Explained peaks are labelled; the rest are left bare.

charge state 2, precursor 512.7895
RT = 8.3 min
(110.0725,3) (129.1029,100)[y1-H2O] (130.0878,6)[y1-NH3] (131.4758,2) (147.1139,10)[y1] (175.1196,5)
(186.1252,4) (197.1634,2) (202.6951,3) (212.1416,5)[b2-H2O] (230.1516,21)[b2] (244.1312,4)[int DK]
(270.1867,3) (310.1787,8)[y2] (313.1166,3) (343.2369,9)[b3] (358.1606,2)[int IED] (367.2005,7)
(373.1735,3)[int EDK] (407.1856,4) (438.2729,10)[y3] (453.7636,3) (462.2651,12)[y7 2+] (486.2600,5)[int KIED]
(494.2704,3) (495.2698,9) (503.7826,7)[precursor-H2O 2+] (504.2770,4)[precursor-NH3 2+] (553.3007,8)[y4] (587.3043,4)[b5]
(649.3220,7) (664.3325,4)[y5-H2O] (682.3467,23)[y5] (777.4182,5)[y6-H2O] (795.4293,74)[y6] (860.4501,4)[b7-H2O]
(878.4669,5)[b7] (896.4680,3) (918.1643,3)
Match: TKIEDKYK
How sure: confident, 99%
Elemental formula: C46H77N11O15
Calculated monoisotopic mass: 1023.5601 Da
Error: +4.3 ppm
Bond coverage: 7 of 7
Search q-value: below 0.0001
Precursor neutral mass: 1023.564 Da
Residues whose order the peaks leave open: none

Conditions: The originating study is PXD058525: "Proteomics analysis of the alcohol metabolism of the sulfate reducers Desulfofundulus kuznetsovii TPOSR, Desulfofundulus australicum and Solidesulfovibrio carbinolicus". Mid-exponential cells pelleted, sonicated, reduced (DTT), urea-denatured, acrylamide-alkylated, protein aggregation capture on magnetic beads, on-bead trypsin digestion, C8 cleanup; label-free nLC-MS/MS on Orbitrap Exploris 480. Experimental condition: material: cells; genotype: wild type; treatment: electron donor: methanol; dose: 20 mM; medium: sulfate basal medium with cobalt and vitamin B12; time: mid-exponential phase. Peptides were generated by digestion with trypsin. MS instrument: Orbitrap Exploris 480 | fragmentation: HCD.